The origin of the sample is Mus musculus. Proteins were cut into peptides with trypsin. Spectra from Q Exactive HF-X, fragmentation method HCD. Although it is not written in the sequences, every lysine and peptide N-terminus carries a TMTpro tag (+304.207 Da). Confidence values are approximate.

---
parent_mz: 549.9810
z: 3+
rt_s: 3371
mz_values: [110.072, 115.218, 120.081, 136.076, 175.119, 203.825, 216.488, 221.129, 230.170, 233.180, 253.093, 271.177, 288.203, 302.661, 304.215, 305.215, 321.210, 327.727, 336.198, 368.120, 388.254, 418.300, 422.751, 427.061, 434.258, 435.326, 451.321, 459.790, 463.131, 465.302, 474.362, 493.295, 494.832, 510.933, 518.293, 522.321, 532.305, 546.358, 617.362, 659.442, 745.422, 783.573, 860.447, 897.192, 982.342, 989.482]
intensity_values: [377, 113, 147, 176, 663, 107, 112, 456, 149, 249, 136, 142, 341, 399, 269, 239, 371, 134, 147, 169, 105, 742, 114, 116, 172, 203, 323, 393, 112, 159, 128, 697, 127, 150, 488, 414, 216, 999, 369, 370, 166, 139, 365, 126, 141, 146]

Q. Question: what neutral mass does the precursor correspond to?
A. With 1.00728 as the proton mass, (m/z − 1.00728) × 3 = 1646.921 Da.

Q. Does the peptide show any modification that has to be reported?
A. None.

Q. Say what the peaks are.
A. 175.119 y1 | 271.177 y2-NH3 | 288.203 y2 | 305.215 cleaved tag | 418.300 b1 | 518.293 y4 | 546.358 b2 | 617.362 y5 | 659.442 b3 | 745.422 y6 | 860.447 y7 | 989.482 y8

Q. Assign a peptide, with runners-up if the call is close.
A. LQLEDQVTELR, probability 99%

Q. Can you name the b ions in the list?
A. b1, b2 and b3.